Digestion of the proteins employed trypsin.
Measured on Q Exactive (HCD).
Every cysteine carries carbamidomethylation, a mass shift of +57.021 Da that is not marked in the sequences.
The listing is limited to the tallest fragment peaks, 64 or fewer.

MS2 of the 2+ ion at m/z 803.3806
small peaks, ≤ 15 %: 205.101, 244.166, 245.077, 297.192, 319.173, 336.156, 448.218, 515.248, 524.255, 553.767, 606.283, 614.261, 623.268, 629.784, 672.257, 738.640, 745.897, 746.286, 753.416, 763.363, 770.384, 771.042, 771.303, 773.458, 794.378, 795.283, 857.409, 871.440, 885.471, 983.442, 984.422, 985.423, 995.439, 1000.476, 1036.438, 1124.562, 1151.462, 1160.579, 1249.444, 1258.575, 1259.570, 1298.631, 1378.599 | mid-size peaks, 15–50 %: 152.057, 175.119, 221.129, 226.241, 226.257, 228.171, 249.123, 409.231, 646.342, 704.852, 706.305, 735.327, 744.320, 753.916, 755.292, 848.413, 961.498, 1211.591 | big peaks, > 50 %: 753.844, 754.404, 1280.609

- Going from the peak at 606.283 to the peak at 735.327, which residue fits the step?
  The spacing comes out at 129.044. That corresponds to glutamate (E), residue mass 129.043.

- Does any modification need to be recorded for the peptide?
  Yes, modified as follows: phosphorylation on S3.

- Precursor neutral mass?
  Evaluating 2 × (m/z − 1.00728) gives 1604.747 Da.

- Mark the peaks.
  [(175.119, "y1"), (319.173, "y3"), (448.218, "y4"), (606.283, "y6"), (735.327, "y7"), (848.413, "y8"), (961.498, "y9"), (1124.562, "y10"), (1211.591, "y11"), (1378.599, "y12"), (753.844, "y13^2+"), (228.171, "b2"), (871.440, "b7"), (1000.476, "b8"), (1280.609, "y12-H3PO4"), (704.852, "y13-H3PO4^2+"), (297.192, "b3-H3PO4"), (773.458, "b7-H3PO4"), (983.442, "b8-NH3"), (794.378, "precursor-H2O^2+")]

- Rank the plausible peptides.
  - VKS(+79.97)SYLLETGEGSR | 95%

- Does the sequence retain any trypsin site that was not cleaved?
  1 found, after K2.